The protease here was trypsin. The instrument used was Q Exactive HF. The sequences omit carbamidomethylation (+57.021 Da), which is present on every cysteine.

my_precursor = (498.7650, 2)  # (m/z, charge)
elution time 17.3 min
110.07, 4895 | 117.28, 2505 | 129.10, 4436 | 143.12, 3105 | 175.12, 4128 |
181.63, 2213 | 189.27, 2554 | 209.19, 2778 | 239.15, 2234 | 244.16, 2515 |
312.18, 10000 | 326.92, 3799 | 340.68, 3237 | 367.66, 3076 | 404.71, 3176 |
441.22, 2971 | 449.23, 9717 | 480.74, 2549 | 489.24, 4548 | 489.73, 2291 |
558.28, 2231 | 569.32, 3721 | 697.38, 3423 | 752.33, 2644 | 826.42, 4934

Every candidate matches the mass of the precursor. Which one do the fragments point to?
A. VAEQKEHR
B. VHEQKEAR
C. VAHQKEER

A, sequence VAEQKEHR. In terms of matched b and y ions, the counts are 7 for A, 2 for B and 3 for C.

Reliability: firm, 99%
Fragment matches: y1 at 175.12, y2 at 312.18, y3 at 441.22, y4 at 569.32, y5 at 697.38, y6 at 826.42, y7^2+ at 449.23, y5-NH3^2+ at 340.68, y6-H2O^2+ at 404.71, a2 at 143.12, imm. H at 110.07